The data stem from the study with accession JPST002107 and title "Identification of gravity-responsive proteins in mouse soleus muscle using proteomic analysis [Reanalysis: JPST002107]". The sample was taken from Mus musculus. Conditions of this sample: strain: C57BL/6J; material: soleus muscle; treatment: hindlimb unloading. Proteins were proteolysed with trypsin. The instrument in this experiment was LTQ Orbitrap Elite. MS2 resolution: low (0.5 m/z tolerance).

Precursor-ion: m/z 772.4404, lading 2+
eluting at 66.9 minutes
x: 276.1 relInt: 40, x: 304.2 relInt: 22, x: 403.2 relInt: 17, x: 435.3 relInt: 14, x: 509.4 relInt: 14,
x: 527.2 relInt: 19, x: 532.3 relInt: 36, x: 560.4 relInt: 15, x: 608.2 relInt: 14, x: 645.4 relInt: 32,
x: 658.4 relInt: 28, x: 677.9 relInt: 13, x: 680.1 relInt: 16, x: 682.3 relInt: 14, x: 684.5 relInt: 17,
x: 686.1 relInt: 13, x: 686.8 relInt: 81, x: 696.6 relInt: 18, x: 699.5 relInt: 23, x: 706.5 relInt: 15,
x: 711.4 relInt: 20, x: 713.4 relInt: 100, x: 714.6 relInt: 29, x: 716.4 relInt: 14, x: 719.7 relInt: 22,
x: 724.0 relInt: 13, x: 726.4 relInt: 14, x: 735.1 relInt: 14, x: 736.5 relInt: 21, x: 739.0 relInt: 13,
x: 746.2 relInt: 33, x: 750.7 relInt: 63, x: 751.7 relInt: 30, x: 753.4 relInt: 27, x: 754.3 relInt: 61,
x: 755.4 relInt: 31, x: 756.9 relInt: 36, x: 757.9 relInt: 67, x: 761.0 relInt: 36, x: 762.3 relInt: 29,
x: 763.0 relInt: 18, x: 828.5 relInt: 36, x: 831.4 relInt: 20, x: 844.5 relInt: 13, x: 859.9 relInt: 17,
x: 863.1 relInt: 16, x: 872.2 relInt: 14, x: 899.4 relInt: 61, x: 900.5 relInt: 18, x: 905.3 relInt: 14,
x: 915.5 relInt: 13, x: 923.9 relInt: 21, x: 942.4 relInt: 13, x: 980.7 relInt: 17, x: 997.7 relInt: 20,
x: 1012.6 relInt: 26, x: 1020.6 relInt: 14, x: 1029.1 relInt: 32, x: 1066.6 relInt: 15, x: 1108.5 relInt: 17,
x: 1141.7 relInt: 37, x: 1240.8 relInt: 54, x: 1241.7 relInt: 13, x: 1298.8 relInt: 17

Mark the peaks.
y5+ 532.3
y6+ +I 645.4
y7+ +A 716.4
y9+ +AG 844.5
y13+ 1240.8
b2+ +RM[Oxidation] 304.2
b8+ 828.5
b9+ +A 899.4
b10+ +I 1012.6
b13+ +KTG 1298.8
y11-H2O+ 997.7
b6-H2O+ 682.3
b7-H2O+ 753.4
a2+ 276.1
y7-NH3+ or b14++ 699.5
b9+ M+1 900.5

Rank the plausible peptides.
RM[Oxidation]KPGNAGAIKTGVK
Certainty: secure, 98%

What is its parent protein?
CST complex subunit CTC1 (Ctc1, Q5SUQ9), residues 911 to 925.

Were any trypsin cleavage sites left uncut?
Number missed: 2, directly after R1 and K11.

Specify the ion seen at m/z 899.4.
Ion: b9+. m/z: 899.4. Corresponds to the first 9 residues (RMKPGNAGA), charge 1+.